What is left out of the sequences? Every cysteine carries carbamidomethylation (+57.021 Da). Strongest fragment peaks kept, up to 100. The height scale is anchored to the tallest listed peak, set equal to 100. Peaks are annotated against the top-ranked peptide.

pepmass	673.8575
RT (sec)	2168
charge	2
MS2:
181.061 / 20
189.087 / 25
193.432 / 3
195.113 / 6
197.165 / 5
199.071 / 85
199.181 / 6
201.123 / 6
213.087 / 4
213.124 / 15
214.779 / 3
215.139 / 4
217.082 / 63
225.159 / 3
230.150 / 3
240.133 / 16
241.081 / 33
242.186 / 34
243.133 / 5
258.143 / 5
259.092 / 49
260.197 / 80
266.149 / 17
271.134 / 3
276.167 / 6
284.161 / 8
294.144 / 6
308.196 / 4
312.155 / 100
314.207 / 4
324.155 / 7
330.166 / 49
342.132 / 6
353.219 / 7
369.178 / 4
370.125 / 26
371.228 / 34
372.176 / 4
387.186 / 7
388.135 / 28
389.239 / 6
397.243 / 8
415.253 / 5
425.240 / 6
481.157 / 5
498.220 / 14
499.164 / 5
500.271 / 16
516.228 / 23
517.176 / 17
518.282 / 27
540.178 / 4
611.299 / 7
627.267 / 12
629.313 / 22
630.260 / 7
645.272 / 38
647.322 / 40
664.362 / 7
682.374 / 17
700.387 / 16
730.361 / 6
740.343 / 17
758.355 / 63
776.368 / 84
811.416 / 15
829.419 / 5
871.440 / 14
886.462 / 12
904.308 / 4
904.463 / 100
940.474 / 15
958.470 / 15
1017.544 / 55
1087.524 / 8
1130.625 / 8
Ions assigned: a2 at 189.087; b2-18 at 199.071; int(SL) at 201.123; int(EL-28) at 215.139; b2 at 217.082; int(KE-28) at 230.150; int(KE-18) at 240.133; int(EE-18) at 241.081; y2-18 at 242.186; int(EL) at 243.133; int(KE) at 258.143; int(EE) at 259.092; y2 at 260.197; b3-18 at 312.155; int(SLL) at 314.207; b3 at 330.166; int(KEE-18) at 369.178; int(EEE-18) at 370.125; y3-18 at 371.228; int(EEL) at 372.176; int(KEE) at 387.186; int(EEE) at 388.135; y3 at 389.239; b4-18 at 425.240; y4-18 at 500.271; int(KEEE) at 516.228; int(EEEE) at 517.176; y4 at 518.282; y5-18 at 629.313; y5 at 647.322; b6-18 at 682.374; b6 at 700.387; y6-18 at 758.355; y6 at 776.368; b7-18 at 811.416; y7 at 904.463; b8 at 958.470; y8 at 1017.544; b9 at 1087.524; y9 at 1130.625
Proposed peptide: ESLLKEEEELK, firm, 99%
Modifications: none
Error: +2.1 ppm
Matched intensity: 79%
Taxon: Leishmania mexicana
Neutral mass: 1345.700 Da
Residues the ladder does not order: E1-S2, L10-K11

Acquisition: Taxon: Leishmania mexicana MHOM/GT/2001/U1103. The sample: strain: MHOM/GT/2001/U1103 Cas9 T7; material: flagellar skeletons (axonemes) of promastigotes; genotype: parental (Cas9 T7); extract: detergent- and salt-insoluble flagellar skeleton fraction. The proteins underwent trypsin digestion. Recorded with HCD fragmentation (instrument: Q Exactive).